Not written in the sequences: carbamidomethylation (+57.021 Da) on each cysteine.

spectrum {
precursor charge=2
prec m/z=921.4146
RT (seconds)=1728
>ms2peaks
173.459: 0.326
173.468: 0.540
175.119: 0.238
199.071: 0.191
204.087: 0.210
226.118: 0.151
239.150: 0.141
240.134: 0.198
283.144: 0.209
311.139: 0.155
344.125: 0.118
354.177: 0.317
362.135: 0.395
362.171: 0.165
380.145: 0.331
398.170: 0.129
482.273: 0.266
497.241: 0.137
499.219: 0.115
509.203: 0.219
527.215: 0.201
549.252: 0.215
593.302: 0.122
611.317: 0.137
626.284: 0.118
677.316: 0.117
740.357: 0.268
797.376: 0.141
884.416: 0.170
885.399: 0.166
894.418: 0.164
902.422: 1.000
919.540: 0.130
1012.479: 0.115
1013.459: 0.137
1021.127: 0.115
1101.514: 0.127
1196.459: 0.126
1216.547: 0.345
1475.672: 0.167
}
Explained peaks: 549.252 (y(5)), 677.316 (y(6) +Q), 902.422 (y(8) +PQ), 1101.514 (y(10) +AQ), 1216.547 (y(11) +D), 380.145 (b(3) +ESY), 527.215 (b(4) +F), 626.284 (b(5) +V), 884.416 (y(8)-18), 885.399 (y(8)-17), 1012.479 (y(9)-18), 1013.459 (y(9)-17), 199.071 (b(2)-18), 362.135 (b(3)-18), 509.203 (b(4)-18), 499.219 (a(4)), 226.118 (internal-QP), 283.144 (internal-YF-28), 311.139 (internal-YF), 354.177 (internal-QPQ), 362.171 (internal-FVD), 398.170 (internal-SYF), 482.273 (internal-PQQK), 497.241 (internal-SYFV), 611.317 (internal-PQQKE), 740.357 (internal-PQQKEE)
Putative peptide: ESYFVDAQPQQKEEGS
P(correct): 0.90
Formula: C79H116N20O31 | Monoisotopic mass: 1840.8115 Da | Precursor mass error: +1.7 ppm | Share of listed intensity explained: 68% | Cleavages seen: 7 of 15 | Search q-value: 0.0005 | Precursor neutral mass: 1840.815 Da | Residues the ladder does not order: E1-Y3, A7-Q8, P9-Q10, K12-S16

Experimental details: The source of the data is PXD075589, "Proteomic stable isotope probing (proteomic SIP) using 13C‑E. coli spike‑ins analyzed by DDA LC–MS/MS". Experimental condition: organism: mouse gut microbiome with Escherichia coli spike-in; material: feces peptides spiked with E. coli peptides; treatment: 13C-labeled E. coli peptide spike-in; dose: 2 atom% 13C. Protein digestion was performed with trypsin. The measurements used Orbitrap Fusion as the mass spectrometer and HCD for fragmentation.